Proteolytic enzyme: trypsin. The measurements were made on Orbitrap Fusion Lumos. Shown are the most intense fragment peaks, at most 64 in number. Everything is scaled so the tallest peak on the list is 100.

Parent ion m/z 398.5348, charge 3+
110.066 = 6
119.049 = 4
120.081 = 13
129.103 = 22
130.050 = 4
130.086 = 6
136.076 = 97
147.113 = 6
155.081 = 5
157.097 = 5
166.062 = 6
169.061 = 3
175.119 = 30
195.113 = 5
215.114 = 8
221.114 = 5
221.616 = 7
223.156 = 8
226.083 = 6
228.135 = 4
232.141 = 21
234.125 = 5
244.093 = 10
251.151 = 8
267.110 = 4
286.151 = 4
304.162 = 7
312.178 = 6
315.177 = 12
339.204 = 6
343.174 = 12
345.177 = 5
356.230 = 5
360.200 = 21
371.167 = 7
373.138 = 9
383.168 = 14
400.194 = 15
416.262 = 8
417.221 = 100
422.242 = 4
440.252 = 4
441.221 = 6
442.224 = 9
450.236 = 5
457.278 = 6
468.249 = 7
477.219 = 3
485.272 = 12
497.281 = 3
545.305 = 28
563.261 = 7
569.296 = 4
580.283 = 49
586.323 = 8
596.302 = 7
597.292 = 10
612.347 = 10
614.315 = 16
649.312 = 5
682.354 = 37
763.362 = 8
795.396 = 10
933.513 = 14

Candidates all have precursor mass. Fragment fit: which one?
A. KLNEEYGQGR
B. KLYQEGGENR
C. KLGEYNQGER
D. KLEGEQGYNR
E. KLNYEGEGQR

Answer: A

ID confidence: confident, 99%
Fragment ions: 417.221: y4; 136.076: Y immonium; 580.283: y5; 175.119: y1; 232.141: y2; 360.200: y3; 614.315: b5; 400.194: y4-NH3; 485.272: b4; 343.174: y3-NH3; 597.292: b5-NH3; 244.093: int NE; 373.138: int NEE; 586.323: a5; 215.114: y2-NH3; 563.261: y5-NH3; 468.249: b4-NH3; 596.302: b5-H2O; 339.204: b3-NH3; 226.083: int NE-H2O; 457.278: a4; 356.230: b3; 228.135: int LN